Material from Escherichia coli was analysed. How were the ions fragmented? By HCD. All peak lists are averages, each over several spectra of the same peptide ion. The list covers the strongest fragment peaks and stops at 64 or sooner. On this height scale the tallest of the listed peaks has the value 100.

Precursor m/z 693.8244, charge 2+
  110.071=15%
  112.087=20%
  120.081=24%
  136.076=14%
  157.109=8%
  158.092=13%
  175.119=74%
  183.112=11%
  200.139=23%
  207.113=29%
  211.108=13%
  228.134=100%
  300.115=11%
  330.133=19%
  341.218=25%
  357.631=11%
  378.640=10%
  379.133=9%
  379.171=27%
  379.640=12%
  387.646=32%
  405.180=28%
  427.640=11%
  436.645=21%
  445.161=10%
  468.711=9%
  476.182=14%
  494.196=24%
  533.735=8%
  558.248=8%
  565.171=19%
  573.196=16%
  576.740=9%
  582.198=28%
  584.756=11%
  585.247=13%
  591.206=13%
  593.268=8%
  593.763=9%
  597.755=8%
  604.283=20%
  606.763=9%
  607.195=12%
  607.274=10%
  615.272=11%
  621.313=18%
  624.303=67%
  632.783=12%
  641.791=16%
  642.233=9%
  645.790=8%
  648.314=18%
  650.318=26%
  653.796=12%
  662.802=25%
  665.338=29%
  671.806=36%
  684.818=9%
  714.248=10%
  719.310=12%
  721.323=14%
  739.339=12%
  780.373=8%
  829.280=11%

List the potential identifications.
INLLDDNQFTR and a potassium ion in place of a proton (+37.956 Da), position not fixed by the fragments
Certainty: 99%

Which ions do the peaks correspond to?
- Imm-R-NH3, 112.087
- Imm-F, 120.081
- y1-H2O+, 157.109
- y1-NH3+, 158.092
- y1+, 175.119
- a2+, 200.139
- b2-NH3+, 211.108
- b2+, 228.134
- b3+, 341.218
- int(NLLD[Cation:K]), 494.196
- y5-NH3+, 648.314
- y5+, 665.338
- precursor-H2O++, 684.818
- y6+, 780.373

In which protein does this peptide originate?
Outer membrane porin C (ompC, P06996), residues 339 to 349.

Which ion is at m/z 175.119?
The signal at m/z 175.119 corresponds to y1+, namely the last residue (R), charge 1+.